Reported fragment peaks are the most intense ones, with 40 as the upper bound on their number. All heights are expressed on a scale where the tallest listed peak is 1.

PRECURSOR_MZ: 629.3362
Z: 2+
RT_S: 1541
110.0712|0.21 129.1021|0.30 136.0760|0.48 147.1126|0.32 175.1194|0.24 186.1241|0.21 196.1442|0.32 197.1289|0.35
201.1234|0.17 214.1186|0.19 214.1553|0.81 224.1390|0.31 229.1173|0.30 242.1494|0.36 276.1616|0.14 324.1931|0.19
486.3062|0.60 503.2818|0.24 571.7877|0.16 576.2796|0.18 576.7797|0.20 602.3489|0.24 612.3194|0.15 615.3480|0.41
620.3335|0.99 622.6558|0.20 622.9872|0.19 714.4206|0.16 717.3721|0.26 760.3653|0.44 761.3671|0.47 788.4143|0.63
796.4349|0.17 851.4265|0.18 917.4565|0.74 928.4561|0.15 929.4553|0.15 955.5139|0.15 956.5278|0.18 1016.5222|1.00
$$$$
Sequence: QIVEADVNLEK
P(correct): 99%
Alternative assignments: none
PTMs: none
Error: -2.7 ppm
Intensity explained: 57%
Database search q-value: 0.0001
Precursor neutral mass: 1256.658 Da
Assigned peaks: 147.11 y1; 503.28 y4; 602.35 y5; 717.37 y6; 788.41 y7; 917.46 y8; 1016.52 y9; 242.15 b2; 129.10 y1-H2O; 224.14 b2-H2O; 324.19 b3-NH3; 851.43 b8-H2O; 214.16 a2; 620.33 precursor-H2O++; 186.12 int. VN-CO; 201.12 int. VE-CO; 214.12 int. VN; 229.12 int. VE

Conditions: Organism of origin: Scophthalmus maximus. Recorded for this sample: material: liver lipid droplets; time: 48 hours post-injection; treatment: PBS injection (control). Proteins were subjected to digestion with trypsin. Tandem mass spectra were obtained on Q Exactive HF by means of HCD fragmentation.